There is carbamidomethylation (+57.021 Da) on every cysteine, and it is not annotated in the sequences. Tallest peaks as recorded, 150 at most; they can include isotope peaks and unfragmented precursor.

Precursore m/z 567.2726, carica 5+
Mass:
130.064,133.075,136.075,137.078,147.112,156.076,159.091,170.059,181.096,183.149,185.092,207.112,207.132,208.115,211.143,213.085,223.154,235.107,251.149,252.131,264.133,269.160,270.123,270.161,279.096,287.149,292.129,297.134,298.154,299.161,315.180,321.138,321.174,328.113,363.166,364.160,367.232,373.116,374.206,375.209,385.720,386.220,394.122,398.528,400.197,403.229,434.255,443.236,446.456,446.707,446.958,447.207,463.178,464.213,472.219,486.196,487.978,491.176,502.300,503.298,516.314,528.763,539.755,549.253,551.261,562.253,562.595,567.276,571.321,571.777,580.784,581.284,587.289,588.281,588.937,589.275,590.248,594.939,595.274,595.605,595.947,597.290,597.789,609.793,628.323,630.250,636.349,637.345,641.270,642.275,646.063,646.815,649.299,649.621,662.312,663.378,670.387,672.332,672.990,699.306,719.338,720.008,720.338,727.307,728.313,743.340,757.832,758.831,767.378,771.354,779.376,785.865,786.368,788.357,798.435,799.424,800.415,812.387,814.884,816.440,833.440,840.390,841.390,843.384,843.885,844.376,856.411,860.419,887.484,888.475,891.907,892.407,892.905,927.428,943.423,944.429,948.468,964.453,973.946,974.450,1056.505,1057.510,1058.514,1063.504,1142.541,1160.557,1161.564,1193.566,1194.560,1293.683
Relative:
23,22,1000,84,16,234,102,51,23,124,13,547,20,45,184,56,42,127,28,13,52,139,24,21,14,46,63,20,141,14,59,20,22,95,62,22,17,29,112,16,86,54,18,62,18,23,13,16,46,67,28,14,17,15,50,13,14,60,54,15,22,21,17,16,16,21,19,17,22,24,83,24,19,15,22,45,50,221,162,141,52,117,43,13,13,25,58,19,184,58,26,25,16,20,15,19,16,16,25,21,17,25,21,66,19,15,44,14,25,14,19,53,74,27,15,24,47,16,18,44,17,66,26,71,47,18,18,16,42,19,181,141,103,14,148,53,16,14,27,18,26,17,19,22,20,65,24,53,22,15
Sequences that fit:
1) AYQWKPLYPDDYVHISSKPCDLH (0.99)
Molecular formula: C131H186N32O37S | Mass error: -3.9 ppm | Explained intensity: 71% | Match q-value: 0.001 | Source protein: ADAMTS-like protein 2 (Adamtsl2, Q7TSK7) | Measured neutral mass: 2831.327 Da | Order not fixed by the main ion series: A1-Y2, P6-L7, D11-Y12, S16-K18, P19-D21
Fragment ions: 136.08 imm. Y, 137.08 imm. Y isotope, 156.08 y1, 159.09 imm. W, 183.15 PL-CO internal, 185.09 PD-CO internal, 207.11 a2, 208.12 a2 isotope, 211.14 PL internal, 213.09 PD internal, 235.11 b2, 251.15 y2-H2O, 264.13 YQ-CO internal, 269.16 y2, 270.16 y2 isotope, 279.10 DY internal, 292.13 YQ internal, 315.18 WK internal, 321.14 y5 2+, 328.11 PDD internal, 363.17 b3, 373.12 PCD internal, 374.21 PLY internal, 375.21 PLY internal isotope, 394.12 DDY internal, 398.53 y10 3+, 400.20 YVH internal, 443.24 QWK internal, 472.22 y8 2+, 486.20 PCDL internal, 491.18 YPDD internal, 502.30 KPLY internal, 528.76 y9 2+, 549.25 b4, 562.60 y14 3+, 567.28 parent 5+, 588.28 y10-H2O 2+, 590.25 PDDYV internal, 594.94 y15 3+, 595.27 y15 3+ isotope, 595.61 y15 3+ 2nd isotope, 597.29 y10 2+, 597.79 y10 2+ isotope, 641.27 y5, 642.28 y5 isotope, 646.82 y11 2+, 649.30 y16 3+, 719.34 y18 3+, 727.31 PDDYVH internal, 728.31 PDDYVH internal isotope, 785.87 y13 2+, 786.37 y13 2+ isotope, 843.38 y14 2+, 843.89 y14 2+ isotope, 887.48 b7, 891.91 y15 2+, 892.41 y15 2+ isotope, 892.91 y15 2+ 2nd isotope, 943.42 y8, 944.43 y8 isotope, 1056.51 y9, 1057.51 y9 isotope, 1058.51 y9 2nd isotope, 1142.54 y19 2+, 1193.57 y10, 1194.56 y10 isotope

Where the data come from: Sample source (organism): Mus musculus. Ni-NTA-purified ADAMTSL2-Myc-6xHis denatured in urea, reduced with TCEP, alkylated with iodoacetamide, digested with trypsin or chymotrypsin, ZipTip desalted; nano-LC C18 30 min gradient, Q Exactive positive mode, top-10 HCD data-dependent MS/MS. Sample details: strain: HEK293T (expression host); material: purified recombinant ADAMTSL2-Myc-6xHis protein. Digestion: trypsin. Instrument used: Q Exactive. Fragmentation used: HCD.